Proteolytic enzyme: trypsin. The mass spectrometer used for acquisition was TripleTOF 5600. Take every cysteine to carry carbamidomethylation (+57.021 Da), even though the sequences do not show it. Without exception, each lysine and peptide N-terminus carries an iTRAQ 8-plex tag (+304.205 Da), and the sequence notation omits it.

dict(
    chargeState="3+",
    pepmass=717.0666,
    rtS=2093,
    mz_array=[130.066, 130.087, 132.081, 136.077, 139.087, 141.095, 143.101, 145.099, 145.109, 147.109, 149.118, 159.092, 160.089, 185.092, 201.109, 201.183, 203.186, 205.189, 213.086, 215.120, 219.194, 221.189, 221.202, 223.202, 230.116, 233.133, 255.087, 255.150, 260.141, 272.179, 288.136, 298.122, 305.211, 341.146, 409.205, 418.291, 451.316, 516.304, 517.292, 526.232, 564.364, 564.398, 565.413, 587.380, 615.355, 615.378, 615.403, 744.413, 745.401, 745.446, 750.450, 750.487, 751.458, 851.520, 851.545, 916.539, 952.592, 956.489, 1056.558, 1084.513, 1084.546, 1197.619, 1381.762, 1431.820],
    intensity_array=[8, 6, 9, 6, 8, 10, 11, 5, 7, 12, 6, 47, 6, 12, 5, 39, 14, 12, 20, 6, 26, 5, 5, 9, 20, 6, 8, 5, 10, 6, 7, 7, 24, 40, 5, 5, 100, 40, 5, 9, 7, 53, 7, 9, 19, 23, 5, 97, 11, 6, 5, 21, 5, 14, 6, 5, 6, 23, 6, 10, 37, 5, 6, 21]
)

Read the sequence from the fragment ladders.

Neutral precursor mass: 2148.178 Da, from m/z 717.0666 at charge 3+.

Reading from the C-terminal end, the y series starts at water plus a proton (19.018):
y1 451.316: +432.298 = K(+304.21)
y2 564.398: +113.082 = L/I
y3 750.487: +186.089 = W
y4 851.520: +101.033 = T
Whole peptide (MH+) minus the last y ion: 1297.67 = a gap that this step does not resolve

b ladder, starting at 1.007 for a proton, read from the N-terminus:
b2 516.304: +515.297 = tentatively N + P, after taking off the terminal +304.21, order unknown
b3 615.378: +99.074 = V
b4 744.413: +129.035 = E
b6 956.489: +212.076 = tentatively D + P, order unknown
b7 1084.546: +128.057 = Q
b8 1197.619: +113.073 = L/I

From b 1197.619, y 851.520 and the neutral mass: 101.05 = T

So far the sequence reads [gap 515.297]VE[gap 212.076]QLTTWLK, with masses in place of the unread parts. L stands for leucine or isoleucine, which have the same mass.

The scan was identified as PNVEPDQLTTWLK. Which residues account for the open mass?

(+304.21)-PN weighs 515.301, for the gap of 515.297.
PD weighs 212.080, for the gap of 212.076.
The whole peptide comes to 2148.204 Da, against 2148.178 measured.

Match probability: 99%
Explained peaks:
451.316	y1
744.413	b4
564.398	y2
159.092	immonium W
516.304	b2
1084.546	b7
305.211	intact tag
956.489	b6
615.378	b3
750.487	y3
213.086	PD internal
851.520	y4
185.092	PD-CO internal
587.380	a3
1056.558	a7
1197.619	b8